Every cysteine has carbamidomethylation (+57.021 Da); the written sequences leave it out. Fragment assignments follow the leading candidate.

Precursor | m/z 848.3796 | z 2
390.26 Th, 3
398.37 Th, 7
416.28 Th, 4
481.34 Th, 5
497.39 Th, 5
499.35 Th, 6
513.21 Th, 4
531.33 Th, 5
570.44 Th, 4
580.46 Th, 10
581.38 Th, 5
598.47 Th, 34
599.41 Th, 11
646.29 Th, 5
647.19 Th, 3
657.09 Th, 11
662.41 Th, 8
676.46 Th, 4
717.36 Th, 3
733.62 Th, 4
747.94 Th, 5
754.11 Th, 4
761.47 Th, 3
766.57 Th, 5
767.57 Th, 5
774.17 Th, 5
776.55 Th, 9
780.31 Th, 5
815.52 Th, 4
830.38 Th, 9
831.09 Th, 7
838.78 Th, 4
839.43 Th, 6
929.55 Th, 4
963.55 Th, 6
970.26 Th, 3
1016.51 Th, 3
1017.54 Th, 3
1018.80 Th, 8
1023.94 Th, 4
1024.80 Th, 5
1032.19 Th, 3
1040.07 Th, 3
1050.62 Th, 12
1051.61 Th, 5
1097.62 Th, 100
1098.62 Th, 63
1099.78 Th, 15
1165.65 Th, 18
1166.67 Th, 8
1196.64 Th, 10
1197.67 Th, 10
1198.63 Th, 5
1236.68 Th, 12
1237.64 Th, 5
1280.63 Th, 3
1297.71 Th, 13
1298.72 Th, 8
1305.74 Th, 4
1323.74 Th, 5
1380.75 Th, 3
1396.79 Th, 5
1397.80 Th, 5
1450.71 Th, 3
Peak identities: 416.28: y4; 662.41: y6 +MD; 761.47: y7 +V; 963.55: y9 +DS; 1050.62: y10 +S; 1165.65: y11 +D; 1236.68: y12 +A; 1323.74: y13 +S; 1380.75: y14 +G; 747.94: y16++ +GG; 776.55: y17++ +G; 646.29: b9; 1280.63: b15; 1450.71: b17 +AV; 398.37: y4-H2O; 1305.74: y13-H2O; 513.21: b8-H2O; 830.38: b11-H2O; 1016.51: b13-H2O; 839.43: precursor-H2O++; 1051.61: y10 isotope; 1166.67: y11 isotope; 1237.64: y12 isotope
Peptide: SGGGGGSADSDSVMDAVVK
Confidence: near certain
Elemental formula: C66H110N20O30S
Precursor error: +1.7 ppm
Cleavages seen: 12 of 18
From protein: Protease Do-like PDZ domain-containing protein (CHLRE_13g579901v5, A0A2K3D0A8)

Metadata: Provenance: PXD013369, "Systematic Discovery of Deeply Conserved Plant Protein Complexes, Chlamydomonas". This one is from Chlamydomonas reinhardtii. Cleaved with trypsin. Fragment m/z values are accurate only to about 0.5.